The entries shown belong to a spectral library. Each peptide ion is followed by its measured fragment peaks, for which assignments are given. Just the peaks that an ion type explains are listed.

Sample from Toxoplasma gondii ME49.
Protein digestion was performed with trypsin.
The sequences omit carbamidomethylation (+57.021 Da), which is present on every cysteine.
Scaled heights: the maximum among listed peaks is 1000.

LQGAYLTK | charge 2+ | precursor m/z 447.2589
(147.110, 87) [y1]
(225.123, 84) [b2-NH3]
(231.131, 32) [y2-NH3]
(242.149, 200) [b2]
(248.159, 125) [y2]
(292.128, 57) [internal GAY]
(361.245, 67) [y3]
(378.202, 41) [internal YLT]
(381.711, 161) [y7-H2O++]
(390.716, 73) [y7++]
(524.307, 74) [y4]
(628.338, 33) [b6-H2O]
(634.355, 41) [y6-H2O]
(652.365, 1000) [y6]
(763.397, 244) [y7-NH3]
(780.424, 208) [y7]
Confidence in the match: confident, 99%

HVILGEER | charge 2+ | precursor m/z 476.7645
(158.092, 18) [y1-NH3]
(175.119, 89) [y1]
(209.140, 494) [a2]
(237.135, 478) [b2]
(304.161, 124) [y2]
(332.208, 67) [b3-H2O]
(350.219, 92) [b3]
(463.303, 31) [b4]
(490.226, 101) [y4]
(603.310, 167) [y5]
(649.367, 48) [b6]
(716.394, 1000) [y6]
(815.463, 345) [y7]
Confidence in the match: confident, 99%

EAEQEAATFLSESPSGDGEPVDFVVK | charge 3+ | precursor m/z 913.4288
(147.113, 208) [y1]
(201.089, 178) [b2]
(217.082, 171) [internal SE]
(246.180, 179) [y2]
(402.237, 256) [y7++]
(492.317, 211) [y4]
(673.335, 676) [y13++]
(673.836, 1000) [y13++ M+1]
(711.300, 247) [b7-H2O]
(729.307, 310) [b7]
(803.467, 955) [y7]
(812.342, 209) [b8-H2O]
(959.413, 331) [b9-H2O]
(989.529, 388) [y9]
(1161.583, 282) [y11]
(1248.610, 324) [y12]
(1345.663, 654) [y13]
(1432.692, 127) [y14]
(1433.700, 170) [y14 M+1]
Confidence in the match: confident, 99%

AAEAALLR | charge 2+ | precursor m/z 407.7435
(175.119, 365) [y1]
(272.124, 205) [b3]
(288.203, 259) [y2]
(401.287, 146) [y3]
(472.324, 354) [y4]
(543.361, 758) [y5]
(654.393, 215) [y6-H2O]
(672.404, 1000) [y6]
(743.441, 173) [y7]
Confidence in the match: confident, 99%

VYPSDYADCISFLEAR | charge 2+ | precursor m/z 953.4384
(246.156, 141) [y2]
(263.139, 186) [b2]
(649.247, 135) [internal PSDYAD]
(722.383, 267) [y6]
(822.366, 1000) [y14++]
(903.907, 389) [y15++]
(1110.522, 350) [y9]
(1181.559, 275) [y10]
(1344.626, 127) [y11]
(1459.649, 275) [y12]
(1546.681, 213) [y13]
(1643.742, 329) [y14]
Confidence in the match: confident, 99%